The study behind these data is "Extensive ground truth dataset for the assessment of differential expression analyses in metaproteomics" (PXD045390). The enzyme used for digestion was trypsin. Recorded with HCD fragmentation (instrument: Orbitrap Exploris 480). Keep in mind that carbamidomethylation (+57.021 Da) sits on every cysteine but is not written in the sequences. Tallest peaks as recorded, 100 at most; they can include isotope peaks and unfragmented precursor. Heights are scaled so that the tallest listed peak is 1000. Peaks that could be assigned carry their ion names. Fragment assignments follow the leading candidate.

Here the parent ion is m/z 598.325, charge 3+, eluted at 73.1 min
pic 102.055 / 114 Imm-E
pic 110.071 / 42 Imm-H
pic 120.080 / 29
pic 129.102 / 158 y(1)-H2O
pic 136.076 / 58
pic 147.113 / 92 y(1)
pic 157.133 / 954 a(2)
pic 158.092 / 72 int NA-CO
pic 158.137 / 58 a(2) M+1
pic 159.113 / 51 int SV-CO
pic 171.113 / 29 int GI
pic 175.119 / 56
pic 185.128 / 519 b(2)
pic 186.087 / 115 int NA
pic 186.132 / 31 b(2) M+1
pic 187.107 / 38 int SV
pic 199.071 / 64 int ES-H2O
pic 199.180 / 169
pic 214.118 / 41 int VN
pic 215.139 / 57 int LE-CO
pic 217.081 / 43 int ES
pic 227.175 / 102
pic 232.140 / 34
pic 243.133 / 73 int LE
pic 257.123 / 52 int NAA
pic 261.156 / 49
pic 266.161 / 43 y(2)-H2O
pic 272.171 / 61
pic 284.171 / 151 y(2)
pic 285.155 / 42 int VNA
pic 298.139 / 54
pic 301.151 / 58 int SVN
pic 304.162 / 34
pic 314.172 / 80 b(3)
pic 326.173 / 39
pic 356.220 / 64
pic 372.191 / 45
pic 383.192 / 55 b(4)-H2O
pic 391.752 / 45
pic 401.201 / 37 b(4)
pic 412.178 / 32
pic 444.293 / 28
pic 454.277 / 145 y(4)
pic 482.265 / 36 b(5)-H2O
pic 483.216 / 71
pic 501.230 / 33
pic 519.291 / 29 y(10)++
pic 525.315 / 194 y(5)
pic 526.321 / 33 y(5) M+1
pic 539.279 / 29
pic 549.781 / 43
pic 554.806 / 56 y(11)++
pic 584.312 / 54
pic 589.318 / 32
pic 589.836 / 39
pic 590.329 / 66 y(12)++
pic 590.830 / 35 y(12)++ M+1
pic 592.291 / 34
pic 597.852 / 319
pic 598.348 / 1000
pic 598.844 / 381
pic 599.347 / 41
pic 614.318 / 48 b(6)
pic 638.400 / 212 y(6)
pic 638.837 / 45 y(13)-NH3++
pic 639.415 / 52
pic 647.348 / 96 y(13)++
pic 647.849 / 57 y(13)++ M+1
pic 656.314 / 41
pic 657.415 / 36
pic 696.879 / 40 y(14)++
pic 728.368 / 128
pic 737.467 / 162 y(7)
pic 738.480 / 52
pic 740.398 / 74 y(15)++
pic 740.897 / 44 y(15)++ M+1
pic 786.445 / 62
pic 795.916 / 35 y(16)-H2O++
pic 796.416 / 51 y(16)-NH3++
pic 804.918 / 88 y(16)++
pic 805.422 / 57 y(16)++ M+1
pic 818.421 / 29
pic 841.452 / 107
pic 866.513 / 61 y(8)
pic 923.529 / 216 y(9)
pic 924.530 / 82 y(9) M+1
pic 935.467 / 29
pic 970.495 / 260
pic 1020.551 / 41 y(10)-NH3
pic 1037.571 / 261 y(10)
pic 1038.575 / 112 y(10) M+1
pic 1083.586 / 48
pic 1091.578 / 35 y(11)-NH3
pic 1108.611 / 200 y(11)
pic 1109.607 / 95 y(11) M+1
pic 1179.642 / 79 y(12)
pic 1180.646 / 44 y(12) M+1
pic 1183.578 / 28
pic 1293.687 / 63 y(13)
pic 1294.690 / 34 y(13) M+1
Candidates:
* ALESVNAANGEVLAGIHK: 99%
Mods: none | Intensity explained: 61% | Observed mass: 1791.953 Da
Apparently also in the isolation window: ILEINENVPR, 2+, precursor 598.84. Ions: y(1) 175.119, b(2) 227.175, y(2) 272.171, b(3) 356.220, y(6) 728.368, y(7) 841.452, y(8) 970.495